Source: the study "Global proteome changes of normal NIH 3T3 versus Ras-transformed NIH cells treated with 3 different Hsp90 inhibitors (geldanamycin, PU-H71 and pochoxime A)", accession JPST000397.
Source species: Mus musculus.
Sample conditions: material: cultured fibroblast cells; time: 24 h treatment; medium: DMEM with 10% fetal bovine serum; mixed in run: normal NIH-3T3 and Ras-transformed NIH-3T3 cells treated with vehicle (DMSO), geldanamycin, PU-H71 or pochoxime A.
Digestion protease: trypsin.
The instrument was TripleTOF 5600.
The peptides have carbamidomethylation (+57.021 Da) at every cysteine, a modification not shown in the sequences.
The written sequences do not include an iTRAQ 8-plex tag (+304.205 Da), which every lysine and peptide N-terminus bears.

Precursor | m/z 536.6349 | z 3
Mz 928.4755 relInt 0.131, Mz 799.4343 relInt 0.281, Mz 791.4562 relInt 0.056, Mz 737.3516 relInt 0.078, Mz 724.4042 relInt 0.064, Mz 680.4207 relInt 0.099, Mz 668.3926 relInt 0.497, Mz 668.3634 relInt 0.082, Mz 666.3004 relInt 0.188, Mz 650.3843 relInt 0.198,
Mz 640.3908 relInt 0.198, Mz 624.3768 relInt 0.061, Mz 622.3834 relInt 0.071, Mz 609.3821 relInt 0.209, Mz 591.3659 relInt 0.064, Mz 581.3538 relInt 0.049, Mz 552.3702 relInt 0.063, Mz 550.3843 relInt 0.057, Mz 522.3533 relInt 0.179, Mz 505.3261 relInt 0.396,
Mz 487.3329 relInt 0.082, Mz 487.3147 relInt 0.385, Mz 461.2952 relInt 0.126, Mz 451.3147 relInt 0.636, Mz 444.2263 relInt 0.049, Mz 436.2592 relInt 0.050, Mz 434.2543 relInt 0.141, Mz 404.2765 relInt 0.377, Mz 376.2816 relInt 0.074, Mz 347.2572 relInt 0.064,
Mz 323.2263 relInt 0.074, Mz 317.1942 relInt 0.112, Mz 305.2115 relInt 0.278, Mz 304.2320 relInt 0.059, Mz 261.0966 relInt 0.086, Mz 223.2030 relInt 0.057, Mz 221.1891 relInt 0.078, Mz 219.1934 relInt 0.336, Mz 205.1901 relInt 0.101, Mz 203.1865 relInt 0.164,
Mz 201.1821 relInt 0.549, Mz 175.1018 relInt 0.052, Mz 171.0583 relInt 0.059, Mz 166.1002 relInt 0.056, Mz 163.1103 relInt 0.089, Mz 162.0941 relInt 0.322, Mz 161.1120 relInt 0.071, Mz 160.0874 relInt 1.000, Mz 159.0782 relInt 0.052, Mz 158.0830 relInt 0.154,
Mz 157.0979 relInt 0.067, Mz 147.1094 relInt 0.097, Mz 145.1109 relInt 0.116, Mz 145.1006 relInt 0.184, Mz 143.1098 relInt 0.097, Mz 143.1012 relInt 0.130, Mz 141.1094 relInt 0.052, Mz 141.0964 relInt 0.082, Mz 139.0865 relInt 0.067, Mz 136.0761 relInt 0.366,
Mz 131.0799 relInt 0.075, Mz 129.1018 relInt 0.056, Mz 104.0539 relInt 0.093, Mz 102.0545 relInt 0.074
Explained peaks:
imm(E)	102.0545
imm(M)	104.0539
imm(Y)	136.0761
whole tag	305.2115
a1	376.2816
b1	404.2765
y1	451.3147
b2-H2O	487.3147
b2	505.3261
y2	522.3533
y3-H2O	591.3659
y3	609.3821
a3	640.3908
b3-H2O	650.3843
b3	668.3926
y4	680.4207
y5-H2O	791.4562
b4	799.4343
b5	928.4755
Suggested sequence: VTYMEASAK
Confidence in the match: secure
Modifications: only the fixed ones
Formula: C57[13C]14H118N16[15N]2O21S
Precursor error: -1.3 ppm
Share of listed intensity explained: 45%
Bonds covered: 8 of 8
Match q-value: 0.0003
Protein match: Ras-related protein R-Ras2 (Rras2, P62071)
Residues: 151-159
Protein's organism: Mus musculus
Neutral mass: 1606.883 Da
Stretches of unproven order: none